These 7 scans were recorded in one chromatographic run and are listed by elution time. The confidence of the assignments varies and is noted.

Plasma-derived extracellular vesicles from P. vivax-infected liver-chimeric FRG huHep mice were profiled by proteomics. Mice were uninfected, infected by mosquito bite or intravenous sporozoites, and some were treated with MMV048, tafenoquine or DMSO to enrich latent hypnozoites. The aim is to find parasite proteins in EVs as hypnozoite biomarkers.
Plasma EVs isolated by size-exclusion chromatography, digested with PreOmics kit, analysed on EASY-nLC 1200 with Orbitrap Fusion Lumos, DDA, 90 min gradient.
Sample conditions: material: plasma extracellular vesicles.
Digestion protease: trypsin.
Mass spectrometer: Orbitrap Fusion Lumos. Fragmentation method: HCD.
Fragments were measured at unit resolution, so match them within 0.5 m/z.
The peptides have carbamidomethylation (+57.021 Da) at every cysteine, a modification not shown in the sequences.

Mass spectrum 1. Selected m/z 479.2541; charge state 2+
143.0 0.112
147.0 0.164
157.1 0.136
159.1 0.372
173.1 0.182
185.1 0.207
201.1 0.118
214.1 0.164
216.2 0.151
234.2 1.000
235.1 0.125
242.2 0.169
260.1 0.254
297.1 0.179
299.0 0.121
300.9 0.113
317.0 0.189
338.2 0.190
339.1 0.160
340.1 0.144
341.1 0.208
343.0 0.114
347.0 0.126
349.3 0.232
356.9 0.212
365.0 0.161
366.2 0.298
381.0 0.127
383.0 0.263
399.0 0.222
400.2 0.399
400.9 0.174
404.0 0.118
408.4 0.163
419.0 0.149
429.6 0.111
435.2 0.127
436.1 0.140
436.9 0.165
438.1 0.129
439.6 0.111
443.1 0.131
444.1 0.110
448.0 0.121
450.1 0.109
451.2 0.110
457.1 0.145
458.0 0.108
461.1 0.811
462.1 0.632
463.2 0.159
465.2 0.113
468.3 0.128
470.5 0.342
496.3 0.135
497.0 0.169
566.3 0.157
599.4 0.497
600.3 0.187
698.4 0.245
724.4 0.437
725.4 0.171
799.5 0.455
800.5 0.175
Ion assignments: y2 (234.2) | y5 (599.4) | y7 (799.5) | b7 (724.4) | y7++ (400.2) | b2 (159.1) | prec-H2O++ (470.5) | b3 (260.1) | y6 (698.4) | y3 (349.3) | y5 13C (600.3) | y7 13C (800.5) | b7 13C (725.4) | b3-H2O (242.2) | y1 (147.0) | b5 (496.3)
Top hit: SATVHLDSK
Match confidence: confident, 99%
Matched intensity: 38%
Cleavages seen: 7 of 8
Stretches of unproven order: S1-A2

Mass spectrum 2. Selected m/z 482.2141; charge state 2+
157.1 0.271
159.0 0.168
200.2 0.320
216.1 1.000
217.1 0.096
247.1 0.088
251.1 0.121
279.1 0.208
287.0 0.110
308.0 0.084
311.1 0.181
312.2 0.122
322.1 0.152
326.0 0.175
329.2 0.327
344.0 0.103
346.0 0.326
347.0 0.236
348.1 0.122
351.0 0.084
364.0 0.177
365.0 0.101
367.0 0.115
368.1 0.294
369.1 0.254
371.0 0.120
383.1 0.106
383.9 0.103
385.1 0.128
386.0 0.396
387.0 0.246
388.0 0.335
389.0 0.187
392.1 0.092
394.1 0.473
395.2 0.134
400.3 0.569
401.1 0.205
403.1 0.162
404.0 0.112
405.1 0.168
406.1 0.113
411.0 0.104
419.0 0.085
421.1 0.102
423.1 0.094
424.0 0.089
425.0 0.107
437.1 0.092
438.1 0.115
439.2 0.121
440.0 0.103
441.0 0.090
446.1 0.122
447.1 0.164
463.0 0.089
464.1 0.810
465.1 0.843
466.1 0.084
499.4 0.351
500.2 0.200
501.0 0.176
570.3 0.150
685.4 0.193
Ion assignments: b4 (465.1) | y4 (400.3) | b3 (394.1) | y5 (499.4) | y3 (329.2) | b2 (279.1) | y4 13C (401.1) | y7 (685.4) | y6 (570.3) | b3 13C (395.2) | a2 (251.1) | b4 13C (466.1)
Top hit: M[Dioxidation]DDAVAPGR
Match confidence: probable, 85%
Alternatives: none of these (unlikely, 15%)
Matched intensity: 28%
Cleavages seen: 5 of 8
Stretches of unproven order: M1-D2, P7-R9

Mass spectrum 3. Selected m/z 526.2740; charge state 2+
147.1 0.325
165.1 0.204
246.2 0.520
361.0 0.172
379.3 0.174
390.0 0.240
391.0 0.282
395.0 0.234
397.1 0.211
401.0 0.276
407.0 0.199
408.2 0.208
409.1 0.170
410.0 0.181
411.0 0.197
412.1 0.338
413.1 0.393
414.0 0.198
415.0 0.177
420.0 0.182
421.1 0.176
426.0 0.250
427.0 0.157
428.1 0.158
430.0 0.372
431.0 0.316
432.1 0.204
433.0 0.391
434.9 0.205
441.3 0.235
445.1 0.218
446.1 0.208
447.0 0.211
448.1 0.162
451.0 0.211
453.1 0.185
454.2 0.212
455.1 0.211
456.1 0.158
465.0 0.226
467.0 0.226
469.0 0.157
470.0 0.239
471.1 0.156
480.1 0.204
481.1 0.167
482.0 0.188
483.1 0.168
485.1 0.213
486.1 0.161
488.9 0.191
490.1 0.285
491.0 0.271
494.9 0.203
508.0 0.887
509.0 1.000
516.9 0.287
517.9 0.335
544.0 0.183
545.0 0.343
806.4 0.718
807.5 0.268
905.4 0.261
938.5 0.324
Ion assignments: b7 (806.4) | y2 (246.2) | y1 (147.1) | y8 (938.5) | b7 13C (807.5) | b8 (905.4) | y8++ (470.0) | y7++ (441.3)
Top hit: IGQQEVEVK plus a sodium ion in place of a proton (+21.982 Da), site not determined
Match confidence: probable, 90%

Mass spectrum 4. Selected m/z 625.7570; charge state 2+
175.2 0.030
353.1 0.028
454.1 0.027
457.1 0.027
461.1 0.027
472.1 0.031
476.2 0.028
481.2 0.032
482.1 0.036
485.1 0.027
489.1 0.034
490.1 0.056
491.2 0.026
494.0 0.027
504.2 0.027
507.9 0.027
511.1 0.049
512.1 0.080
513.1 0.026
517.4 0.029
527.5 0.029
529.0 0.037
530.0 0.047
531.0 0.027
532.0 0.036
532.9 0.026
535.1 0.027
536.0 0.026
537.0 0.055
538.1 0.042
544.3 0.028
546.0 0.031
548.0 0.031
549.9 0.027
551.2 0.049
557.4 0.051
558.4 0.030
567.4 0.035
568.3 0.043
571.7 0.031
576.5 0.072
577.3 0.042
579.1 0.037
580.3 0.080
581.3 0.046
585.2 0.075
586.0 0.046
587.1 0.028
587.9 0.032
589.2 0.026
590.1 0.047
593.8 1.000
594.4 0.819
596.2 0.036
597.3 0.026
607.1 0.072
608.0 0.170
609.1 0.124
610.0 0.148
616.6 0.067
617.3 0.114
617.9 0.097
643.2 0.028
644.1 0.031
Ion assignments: none made
Top hit: unknown

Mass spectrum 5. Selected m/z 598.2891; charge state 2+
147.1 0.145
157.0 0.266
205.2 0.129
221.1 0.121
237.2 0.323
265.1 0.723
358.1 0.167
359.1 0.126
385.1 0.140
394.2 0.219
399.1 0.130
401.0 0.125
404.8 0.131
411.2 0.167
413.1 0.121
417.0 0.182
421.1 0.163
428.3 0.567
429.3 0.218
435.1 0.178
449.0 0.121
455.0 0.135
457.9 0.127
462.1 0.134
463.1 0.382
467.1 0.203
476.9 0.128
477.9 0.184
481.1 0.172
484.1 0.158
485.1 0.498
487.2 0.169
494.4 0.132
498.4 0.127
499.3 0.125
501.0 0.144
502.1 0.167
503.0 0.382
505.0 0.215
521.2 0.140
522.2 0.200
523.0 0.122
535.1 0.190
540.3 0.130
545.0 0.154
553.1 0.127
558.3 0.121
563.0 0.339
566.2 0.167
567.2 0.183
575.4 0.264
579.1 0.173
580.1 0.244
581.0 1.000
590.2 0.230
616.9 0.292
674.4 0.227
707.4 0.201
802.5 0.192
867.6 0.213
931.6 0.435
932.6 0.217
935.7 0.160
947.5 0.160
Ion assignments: b2 (265.1) | y4 (428.3) | y8 (931.6) | a2 (237.2) | y5 (575.4) | y6 (674.4) | b3 (394.2) | y4 13C (429.3) | y8 13C (932.6) | b4 (522.2) | y7 (802.5) | y1 (147.1) | y5-NH3 (558.3)
Top hit: TM[Dioxidation]EQVM[Oxidation]PALK
Match confidence: probable, 85%
Alternatives: none of these (unlikely, 15%)
Matched intensity: 28%
Cleavages seen: 6 of 9
Stretches of unproven order: T1-M2, P7-L9

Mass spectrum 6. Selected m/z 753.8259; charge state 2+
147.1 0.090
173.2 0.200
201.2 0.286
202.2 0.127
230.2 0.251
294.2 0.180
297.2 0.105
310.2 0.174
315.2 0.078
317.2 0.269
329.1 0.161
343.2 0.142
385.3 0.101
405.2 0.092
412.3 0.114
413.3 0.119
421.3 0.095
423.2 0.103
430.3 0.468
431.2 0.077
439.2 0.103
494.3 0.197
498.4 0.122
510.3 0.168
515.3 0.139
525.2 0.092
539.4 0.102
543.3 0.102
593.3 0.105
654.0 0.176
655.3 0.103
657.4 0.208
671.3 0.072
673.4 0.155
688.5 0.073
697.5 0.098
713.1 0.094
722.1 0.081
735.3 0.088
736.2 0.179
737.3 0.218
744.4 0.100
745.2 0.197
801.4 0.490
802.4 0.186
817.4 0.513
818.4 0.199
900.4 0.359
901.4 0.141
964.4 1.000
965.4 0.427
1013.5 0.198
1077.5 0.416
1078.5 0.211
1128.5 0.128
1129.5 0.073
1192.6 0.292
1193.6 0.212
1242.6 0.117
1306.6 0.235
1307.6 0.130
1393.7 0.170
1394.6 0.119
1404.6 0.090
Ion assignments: y8 (964.4) | y7 (801.4) | b4 (430.3) | y8 13C (965.4) | y9 (1077.5) | y10 (1192.6) | b2 (201.2) | y11 (1306.6) | y10 13C (1193.6) | y9 13C (1078.5) | y5 (657.4) | a2 (173.2) | b9 (1013.5) | y4 (494.3) | y7 13C (802.4) | y2 (294.2) | y11++ (654.0) | y12 (1393.7) | a5 (515.3) | y11 13C (1307.6) | b4-NH3 (413.3) | y12 13C (1394.6) | b4-H2O (412.3) | b3-H2O (297.2) | y3 (423.2) | y9++ (539.4) | b5 (543.3) | y6 (744.4) | y12++ (697.5) | y3-H2O (405.2) | b5-H2O (525.2) | y1 (147.1) | b3 (315.2) | b4 13C (431.2)
Top hit: LSNDLM[Dioxidation]GSYAEM[Oxidation]K
Match confidence: probable, 90%
Matched intensity: 61%
Cleavages seen: 12 of 12
Stretches of unproven order: none

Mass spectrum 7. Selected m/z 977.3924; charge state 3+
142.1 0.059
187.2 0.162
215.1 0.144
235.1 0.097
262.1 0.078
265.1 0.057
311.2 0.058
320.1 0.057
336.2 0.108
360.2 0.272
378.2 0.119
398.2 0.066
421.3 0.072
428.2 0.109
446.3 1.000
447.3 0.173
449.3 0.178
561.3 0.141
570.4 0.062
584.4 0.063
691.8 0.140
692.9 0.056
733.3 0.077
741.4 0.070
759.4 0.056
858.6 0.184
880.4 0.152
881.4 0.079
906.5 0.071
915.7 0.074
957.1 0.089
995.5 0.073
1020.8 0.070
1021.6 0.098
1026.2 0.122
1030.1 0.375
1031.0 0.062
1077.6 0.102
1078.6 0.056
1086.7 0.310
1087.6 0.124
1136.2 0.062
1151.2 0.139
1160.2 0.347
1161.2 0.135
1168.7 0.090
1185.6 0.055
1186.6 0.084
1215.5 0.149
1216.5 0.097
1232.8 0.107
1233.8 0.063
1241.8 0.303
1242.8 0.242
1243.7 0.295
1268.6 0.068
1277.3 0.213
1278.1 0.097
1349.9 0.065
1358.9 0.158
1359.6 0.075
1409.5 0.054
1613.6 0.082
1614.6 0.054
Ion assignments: y4 (446.3) | y20++ (1030.1) | y22++ (1160.2) | y21++ (1086.7) | y23++ (1241.8) | b3-H2O (360.2) | y24++ (1277.3) | b16++ (858.6) | b4 (449.3) | y4 13C (447.3) | a2 (187.2) | y25++ (1358.9) | y8 (880.4) | y11 (1215.5) | b2 (215.1) | y5 (561.3) | b13++ (691.8) | y22-H2O++ (1151.2) | b19++ (1026.2) | b3 (378.2) | y4-H2O (428.2) | y21-H2O++ (1077.6) | y11 13C (1216.5) | y8 13C (881.4) | y2 (262.1) | y7 (733.3) | y17++ (915.7) | y9 (995.5) | a4 (421.3) | y17-H2O++ (906.5) | y20-H2O++ (1020.8) | b6-H2O (741.4) | a5 (584.4) | b6 (759.4) | b22++ (1185.6)
Top hit: LTYAYFIGGDAGDAFDGYDFGDDPSDK with a calcium ion in place of two protons (+37.947 Da); the site is not settled
Match confidence: probable, 90%